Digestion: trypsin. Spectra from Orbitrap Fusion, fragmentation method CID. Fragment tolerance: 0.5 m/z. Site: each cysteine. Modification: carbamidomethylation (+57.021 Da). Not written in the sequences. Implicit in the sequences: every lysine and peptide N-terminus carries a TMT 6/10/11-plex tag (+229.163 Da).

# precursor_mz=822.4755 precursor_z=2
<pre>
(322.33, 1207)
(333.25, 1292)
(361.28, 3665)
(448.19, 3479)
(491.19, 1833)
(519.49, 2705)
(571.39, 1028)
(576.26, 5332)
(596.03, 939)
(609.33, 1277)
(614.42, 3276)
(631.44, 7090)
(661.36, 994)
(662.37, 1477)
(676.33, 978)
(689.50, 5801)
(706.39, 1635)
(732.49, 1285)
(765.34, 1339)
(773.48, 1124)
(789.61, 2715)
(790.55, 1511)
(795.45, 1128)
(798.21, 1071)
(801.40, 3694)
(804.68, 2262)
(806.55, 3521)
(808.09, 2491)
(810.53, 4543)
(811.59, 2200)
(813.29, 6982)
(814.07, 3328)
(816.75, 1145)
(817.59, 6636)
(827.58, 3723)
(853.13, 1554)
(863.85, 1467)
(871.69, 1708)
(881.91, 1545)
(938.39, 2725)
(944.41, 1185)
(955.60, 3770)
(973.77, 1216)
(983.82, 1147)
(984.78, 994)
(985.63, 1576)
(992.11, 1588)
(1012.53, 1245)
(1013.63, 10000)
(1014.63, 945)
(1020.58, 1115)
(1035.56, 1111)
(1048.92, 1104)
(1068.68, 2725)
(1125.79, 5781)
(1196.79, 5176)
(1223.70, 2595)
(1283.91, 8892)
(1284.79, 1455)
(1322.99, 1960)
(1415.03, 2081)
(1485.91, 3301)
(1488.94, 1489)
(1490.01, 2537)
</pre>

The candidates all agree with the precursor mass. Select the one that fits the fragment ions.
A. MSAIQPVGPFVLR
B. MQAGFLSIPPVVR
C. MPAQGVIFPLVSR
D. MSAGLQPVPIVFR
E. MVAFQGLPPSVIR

D
b and y ions matched in the spectrum: 9 for A, 2 for B, 4 for C, 17 for D and 5 for E.

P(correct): 0.99
Peak identities:
  322.33 y2
  631.44 y5
  827.58 y7
  955.60 y8
  1068.68 y9
  1125.79 y10
  1196.79 y11
  1283.91 y12
  361.28 b1
  448.19 b2
  519.49 b3
  576.26 b4
  689.50 b5
  817.59 b6
  1013.63 b8
  1223.70 b10
  1322.99 b11
  333.25 a1
  491.19 a3
  661.36 a5
  813.29 parent-H2O²⁺
  1014.63 b8 M+1
  1284.79 y12 M+1